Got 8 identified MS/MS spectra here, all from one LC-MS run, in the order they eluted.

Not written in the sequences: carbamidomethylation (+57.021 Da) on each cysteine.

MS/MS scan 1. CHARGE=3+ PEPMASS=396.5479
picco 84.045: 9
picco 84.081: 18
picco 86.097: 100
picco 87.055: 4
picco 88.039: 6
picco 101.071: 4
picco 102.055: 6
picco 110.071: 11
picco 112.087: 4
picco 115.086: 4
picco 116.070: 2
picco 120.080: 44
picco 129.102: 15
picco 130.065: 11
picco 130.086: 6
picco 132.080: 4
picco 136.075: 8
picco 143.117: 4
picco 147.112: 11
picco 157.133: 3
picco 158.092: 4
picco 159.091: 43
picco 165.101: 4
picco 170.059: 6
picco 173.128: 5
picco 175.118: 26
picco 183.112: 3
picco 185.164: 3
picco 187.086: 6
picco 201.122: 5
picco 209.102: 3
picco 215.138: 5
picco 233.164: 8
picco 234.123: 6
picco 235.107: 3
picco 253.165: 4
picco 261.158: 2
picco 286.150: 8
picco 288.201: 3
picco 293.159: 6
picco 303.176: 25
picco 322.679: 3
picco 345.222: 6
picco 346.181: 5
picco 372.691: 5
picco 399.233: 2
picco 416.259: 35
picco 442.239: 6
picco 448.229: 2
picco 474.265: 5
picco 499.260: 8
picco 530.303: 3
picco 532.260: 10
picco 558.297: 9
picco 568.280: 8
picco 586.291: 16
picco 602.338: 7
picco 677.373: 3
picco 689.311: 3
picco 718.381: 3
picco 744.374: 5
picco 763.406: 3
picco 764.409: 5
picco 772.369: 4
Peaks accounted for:
- imm(L/I), 86.097
- imm(W), 159.091
- y3, 416.259
- y1, 175.118
- y2, 303.176
- b6, 586.291
- imm(Q-NH3), 84.045
- a6, 558.297
- y2-NH3, 286.150
- b5, 499.260
- b6-H2O, 568.280
- y4, 602.338
- b4, 442.239
- y4-NH3++, 293.159
- imm(D), 88.039
- a7, 744.374
- b7, 772.369
- imm(Q), 101.071
- b2-NH3, 253.165
- y1-NH3, 158.092
- imm(R-NH3), 112.087
- y3-NH3, 399.233
First choice: LRGDGSWLQR (confidence 99%)
Modifications: none | Precursor mass error: +1.0 ppm | Share of listed intensity explained: 56% | Bonds covered: 6 of 9 | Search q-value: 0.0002

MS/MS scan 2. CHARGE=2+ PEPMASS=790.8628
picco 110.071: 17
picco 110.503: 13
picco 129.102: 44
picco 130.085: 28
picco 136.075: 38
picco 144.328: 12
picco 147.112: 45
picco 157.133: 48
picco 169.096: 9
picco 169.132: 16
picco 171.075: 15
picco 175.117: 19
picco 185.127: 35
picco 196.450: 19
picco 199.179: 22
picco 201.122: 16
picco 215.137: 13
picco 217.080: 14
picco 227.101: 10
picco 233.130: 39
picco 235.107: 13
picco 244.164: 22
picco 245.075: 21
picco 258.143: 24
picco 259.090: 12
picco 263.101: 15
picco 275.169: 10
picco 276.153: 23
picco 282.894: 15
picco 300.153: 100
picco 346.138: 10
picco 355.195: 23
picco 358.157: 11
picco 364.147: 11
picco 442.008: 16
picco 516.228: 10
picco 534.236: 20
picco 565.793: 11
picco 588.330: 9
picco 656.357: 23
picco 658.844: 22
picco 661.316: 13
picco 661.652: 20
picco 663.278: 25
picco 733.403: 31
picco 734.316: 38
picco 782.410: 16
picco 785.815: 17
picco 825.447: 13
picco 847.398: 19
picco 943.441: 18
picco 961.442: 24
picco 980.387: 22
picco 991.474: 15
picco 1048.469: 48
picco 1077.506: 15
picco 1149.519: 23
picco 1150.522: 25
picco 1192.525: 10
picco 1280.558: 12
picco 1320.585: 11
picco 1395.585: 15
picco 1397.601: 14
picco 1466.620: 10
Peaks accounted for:
- y1, 147.112
- y1-H2O, 129.102
- a2, 233.130
- imm(Y), 136.075
- y1-NH3, 130.085
- y3-H2O, 355.195
- y6, 656.357
- y2, 244.164
- y9, 1077.506
- y11, 1320.585
- y10, 1192.525
First choice: M[Oxidation]LQDYEEPVSEPK (confidence 90%)
Modifications: oxidation on M1 | Precursor mass error: +2.2 ppm | Share of listed intensity explained: 22% | Bonds covered: 6 of 12 | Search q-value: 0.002
Probable co-eluting peptide: LADMTSNLAEEEEK [z=2] - b2 185.127, y2 276.153, b3 300.153, y4 534.236, y5 663.278, y6 734.316, y7 847.398, y8 961.442, y9 1048.469, y10 1149.519, y11 1280.558, y12 1395.585, y13 1466.620

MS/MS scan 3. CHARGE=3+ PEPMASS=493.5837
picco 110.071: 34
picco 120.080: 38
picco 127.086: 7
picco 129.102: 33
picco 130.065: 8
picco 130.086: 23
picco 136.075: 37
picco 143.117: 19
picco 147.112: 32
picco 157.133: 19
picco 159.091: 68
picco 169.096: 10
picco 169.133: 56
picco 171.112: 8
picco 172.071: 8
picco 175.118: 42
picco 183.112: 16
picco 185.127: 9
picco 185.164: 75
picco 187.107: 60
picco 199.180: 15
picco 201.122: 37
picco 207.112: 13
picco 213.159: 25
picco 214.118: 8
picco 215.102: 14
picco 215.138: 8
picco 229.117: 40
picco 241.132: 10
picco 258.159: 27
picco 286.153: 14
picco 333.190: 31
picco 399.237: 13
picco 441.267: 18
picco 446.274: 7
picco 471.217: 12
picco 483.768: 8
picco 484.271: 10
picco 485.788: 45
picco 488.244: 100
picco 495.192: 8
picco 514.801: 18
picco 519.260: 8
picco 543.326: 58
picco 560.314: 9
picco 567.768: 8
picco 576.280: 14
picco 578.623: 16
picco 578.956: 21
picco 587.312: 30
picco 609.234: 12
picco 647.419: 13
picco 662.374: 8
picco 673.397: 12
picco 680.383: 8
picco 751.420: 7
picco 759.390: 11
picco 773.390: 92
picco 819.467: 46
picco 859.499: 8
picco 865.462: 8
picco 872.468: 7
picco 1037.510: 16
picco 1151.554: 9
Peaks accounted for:
- imm(W), 159.091
- y4, 543.326
- b2, 229.117
- a2, 201.122
- imm(H), 110.071
- y1-H2O, 129.102
- y1, 147.112
- y2, 333.190
- y1-NH3, 130.086
- y9, 1037.510
- y10++, 576.280
- y10, 1151.554
- y10-NH3++, 567.768
- y7, 865.462
- y5, 680.383
- y9++, 519.260
- y3, 446.274
- y6, 751.420
First choice: IDVNGDNAHPLWK (confidence 99%)
Modifications: none | Precursor mass error: -1.4 ppm | Share of listed intensity explained: 29% | Bonds covered: 10 of 12 | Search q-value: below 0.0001
Probable co-eluting peptide: LVWVPSER [z=2] - y1 175.118, b2 213.159, b3 399.237, y4 488.244, y5 587.312, y6 773.390

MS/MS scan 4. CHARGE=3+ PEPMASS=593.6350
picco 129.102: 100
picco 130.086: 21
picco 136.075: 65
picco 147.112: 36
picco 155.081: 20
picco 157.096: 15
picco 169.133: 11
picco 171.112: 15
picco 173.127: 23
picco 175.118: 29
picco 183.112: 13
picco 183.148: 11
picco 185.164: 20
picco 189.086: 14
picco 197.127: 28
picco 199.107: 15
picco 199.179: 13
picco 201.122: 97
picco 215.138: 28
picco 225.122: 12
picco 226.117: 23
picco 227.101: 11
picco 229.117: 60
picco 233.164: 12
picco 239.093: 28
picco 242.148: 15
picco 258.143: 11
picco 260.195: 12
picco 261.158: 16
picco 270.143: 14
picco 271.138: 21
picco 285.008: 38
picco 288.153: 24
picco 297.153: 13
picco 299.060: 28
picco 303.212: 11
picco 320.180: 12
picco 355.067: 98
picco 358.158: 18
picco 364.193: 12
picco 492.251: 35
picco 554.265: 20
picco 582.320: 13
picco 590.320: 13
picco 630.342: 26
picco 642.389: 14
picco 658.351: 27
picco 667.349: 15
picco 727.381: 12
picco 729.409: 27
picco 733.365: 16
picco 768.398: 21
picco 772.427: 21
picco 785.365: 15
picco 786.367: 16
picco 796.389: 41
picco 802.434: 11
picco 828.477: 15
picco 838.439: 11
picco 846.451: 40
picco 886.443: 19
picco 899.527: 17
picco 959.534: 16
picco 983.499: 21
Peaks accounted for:
- y1-H2O, 129.102
- b8, 796.389
- y1, 147.112
- y8++, 492.251
- y5, 658.351
- a8, 768.398
- y8, 983.499
- y1-NH3, 130.086
- b6, 554.265
- y7, 886.443
- b7, 667.349
- y2-H2O, 258.143
First choice: GGRPGEIEPPMPVWEK (confidence 90%)
Modifications: none | Precursor mass error: +0.6 ppm | Share of listed intensity explained: 24% | Bonds covered: 6 of 15 | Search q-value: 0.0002

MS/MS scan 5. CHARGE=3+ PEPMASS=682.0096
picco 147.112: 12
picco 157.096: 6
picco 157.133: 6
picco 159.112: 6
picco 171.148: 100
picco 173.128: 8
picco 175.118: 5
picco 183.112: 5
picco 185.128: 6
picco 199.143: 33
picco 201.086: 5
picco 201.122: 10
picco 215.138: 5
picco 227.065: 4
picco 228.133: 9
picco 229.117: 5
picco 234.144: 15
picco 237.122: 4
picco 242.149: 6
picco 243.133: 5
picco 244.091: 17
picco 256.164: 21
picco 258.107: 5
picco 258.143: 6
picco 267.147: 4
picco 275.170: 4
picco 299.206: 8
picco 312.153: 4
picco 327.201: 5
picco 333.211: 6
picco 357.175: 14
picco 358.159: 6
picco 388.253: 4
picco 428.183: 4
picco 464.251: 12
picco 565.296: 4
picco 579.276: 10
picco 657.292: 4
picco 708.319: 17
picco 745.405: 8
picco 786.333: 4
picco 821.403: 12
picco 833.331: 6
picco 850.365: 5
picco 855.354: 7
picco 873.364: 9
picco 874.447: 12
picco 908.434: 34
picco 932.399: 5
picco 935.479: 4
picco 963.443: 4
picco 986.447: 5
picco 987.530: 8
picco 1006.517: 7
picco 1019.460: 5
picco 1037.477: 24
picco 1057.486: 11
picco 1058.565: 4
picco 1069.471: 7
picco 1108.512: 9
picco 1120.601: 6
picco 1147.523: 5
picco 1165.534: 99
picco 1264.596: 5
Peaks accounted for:
- y1, 147.112
- y7, 874.447
- b9, 1057.486
- b7, 873.364
- y6, 745.405
- y8, 987.530
- b7-H2O, 855.354
- y2-NH3, 258.143
- b8, 986.447
- y9, 1058.565
- b5, 657.292
- y3, 388.253
- b7-H2O++, 428.183
- b6, 786.333
- y2, 275.170
First choice: ERDQQESLALEDLELQK (confidence 90%)
Modifications: none | Precursor mass error: -2.5 ppm | Share of listed intensity explained: 14% | Bonds covered: 10 of 16 | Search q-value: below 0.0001

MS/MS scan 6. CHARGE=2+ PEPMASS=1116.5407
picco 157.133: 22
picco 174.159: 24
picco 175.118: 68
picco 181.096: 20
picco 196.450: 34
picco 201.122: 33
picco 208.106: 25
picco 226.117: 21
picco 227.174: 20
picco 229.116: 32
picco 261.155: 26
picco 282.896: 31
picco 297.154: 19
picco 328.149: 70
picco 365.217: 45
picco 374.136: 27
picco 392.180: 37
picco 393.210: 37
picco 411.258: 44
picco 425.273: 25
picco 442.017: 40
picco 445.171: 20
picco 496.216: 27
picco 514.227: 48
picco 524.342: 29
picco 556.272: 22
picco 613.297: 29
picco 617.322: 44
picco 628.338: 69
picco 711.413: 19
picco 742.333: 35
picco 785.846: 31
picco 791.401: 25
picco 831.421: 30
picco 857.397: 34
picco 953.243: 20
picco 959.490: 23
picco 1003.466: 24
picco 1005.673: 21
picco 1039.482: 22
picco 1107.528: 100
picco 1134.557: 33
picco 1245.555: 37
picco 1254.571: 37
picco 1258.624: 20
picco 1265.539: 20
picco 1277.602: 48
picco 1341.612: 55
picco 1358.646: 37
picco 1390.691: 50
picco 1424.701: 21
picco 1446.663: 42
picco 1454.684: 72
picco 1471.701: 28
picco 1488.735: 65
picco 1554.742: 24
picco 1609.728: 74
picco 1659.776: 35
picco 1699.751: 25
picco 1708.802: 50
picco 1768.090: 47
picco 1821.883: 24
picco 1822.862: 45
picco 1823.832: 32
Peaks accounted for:
- precursor-H2O++, 1107.528
- y1, 175.118
- y12-NH3, 1341.612
- y5, 617.322
- y12, 1358.646
- b4-NH3, 393.210
- y11, 1245.555
- y15, 1659.776
- b8-NH3, 857.397
- y7, 831.421
- b2-H2O, 208.106
- y9, 1003.466
- y14-H2O, 1554.742
- b5-NH3, 556.272
- b2, 226.117
- b3, 297.154
First choice: QPAIYSDVLNQGDVDAELER (confidence 99%)
Modifications: none | Precursor mass error: -1.7 ppm | Share of listed intensity explained: 27% | Bonds covered: 9 of 19 | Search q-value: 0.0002

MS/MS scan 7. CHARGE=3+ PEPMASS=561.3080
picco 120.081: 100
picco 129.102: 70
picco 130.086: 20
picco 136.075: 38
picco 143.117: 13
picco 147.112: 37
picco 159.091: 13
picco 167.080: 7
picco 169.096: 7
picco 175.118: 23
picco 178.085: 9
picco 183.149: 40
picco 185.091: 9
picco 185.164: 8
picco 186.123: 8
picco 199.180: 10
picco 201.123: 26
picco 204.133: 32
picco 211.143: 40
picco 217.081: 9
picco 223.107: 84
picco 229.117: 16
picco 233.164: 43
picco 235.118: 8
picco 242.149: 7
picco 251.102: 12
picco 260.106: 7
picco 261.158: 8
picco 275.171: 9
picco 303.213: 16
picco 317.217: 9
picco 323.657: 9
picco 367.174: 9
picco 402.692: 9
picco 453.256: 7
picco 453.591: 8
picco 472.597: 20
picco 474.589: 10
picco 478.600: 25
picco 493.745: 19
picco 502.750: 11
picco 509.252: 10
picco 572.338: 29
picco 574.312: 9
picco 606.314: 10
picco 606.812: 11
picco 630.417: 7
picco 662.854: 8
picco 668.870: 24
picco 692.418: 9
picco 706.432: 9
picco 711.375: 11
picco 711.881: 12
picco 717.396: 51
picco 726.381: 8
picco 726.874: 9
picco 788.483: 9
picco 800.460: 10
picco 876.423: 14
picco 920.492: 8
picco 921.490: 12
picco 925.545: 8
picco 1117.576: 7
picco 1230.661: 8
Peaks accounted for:
- imm(F), 120.081
- y1-H2O, 129.102
- a2, 233.164
- y1, 147.112
- y2, 204.133
- y6, 572.338
- y1-NH3, 130.086
- y13++ iso1, 711.881
- y11++ iso1, 606.812
- y13++, 711.375
- y13+++, 474.589
- y11++, 606.314
- y3, 275.171
- y11-CH4SO++, 574.312
- b2, 261.158
- y2-H2O, 186.123
- b11-CH4SO, 1230.661
- y12++, 662.854
- int LAG, 242.149
First choice: LFPLIQNM[Oxidation]HPSLAGK (confidence 99%)
Modifications: oxidation on M8 | Precursor mass error: +0.0 ppm | Share of listed intensity explained: 38% | Bonds covered: 7 of 14 | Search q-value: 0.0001

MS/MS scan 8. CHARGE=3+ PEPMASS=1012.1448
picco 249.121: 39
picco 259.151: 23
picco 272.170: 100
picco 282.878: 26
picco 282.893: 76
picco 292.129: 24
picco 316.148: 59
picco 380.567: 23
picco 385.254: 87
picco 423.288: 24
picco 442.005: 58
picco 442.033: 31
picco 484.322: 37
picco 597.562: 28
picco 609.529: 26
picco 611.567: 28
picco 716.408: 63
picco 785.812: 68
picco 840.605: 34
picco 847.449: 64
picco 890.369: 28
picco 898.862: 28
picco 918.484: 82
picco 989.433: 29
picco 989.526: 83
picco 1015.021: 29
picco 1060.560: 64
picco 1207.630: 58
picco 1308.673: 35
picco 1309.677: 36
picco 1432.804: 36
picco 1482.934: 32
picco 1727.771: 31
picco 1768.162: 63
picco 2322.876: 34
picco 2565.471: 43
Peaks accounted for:
- y2, 272.170
- y3, 385.254
- y9, 989.526
- y8, 918.484
- y7, 847.449
- y10, 1060.560
- y6, 716.408
- b3, 316.148
- y11, 1207.630
- int TF, 249.121
- y4, 484.322
- y12 iso1, 1309.677
- y12, 1308.673
First choice: SLDMDGNGVVSFEEFVTFAAAMTMVLPR (confidence 90%)
Modifications: none | Precursor mass error: -5.3 ppm | Share of listed intensity explained: 50% | Bonds covered: 11 of 27 | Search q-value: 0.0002

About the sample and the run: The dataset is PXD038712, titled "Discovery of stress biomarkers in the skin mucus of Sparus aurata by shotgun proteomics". Sample origin: Sparus aurata. Experimental condition: material: skin mucus; treatment: repeated net-handling. Digestion protease: trypsin. The instrument was Q Exactive.